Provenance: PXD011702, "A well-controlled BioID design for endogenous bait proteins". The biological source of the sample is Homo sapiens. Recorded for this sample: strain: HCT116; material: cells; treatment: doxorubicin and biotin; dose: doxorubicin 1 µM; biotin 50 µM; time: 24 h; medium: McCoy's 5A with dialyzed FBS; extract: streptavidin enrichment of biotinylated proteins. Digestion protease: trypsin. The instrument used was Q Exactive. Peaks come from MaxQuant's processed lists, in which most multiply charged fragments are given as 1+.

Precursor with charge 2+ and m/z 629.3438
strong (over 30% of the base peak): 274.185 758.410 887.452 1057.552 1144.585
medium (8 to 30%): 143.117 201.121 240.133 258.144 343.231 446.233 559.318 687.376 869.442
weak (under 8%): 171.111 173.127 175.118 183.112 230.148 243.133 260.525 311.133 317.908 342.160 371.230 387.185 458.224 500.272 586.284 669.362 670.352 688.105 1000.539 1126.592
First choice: ISGIEAQLGDVR (99%)
Elemental formula: C53H92N16O19 | Matched intensity: 97% | Bond coverage: 10 of 11
Annotated peaks: 887.452 = y(8); 758.410 = y(7); 274.185 = y(2); 1144.585 = y(11); 1057.552 = y(10); 240.133 = b(3)-H2O; 687.376 = y(6); 343.231 = a(4); 446.233 = y(4); 559.318 = y(5); 258.144 = b(3); 201.121 = b(2); 143.117 = internal-GI-CO; 869.442 = y(8)-H2O; 173.127 = a(2); 1000.539 = y(9); 387.185 = internal-SGIE; 171.111 = internal-GI; 670.352 = y(6)-NH3; 500.272 = b(5); 230.148 = a(3); 175.118 = y(1); 669.362 = y(6)-H2O; 371.230 = b(4); 183.112 = b(2)-H2O; 1126.592 = y(11)-H2O; 243.133 = internal-IE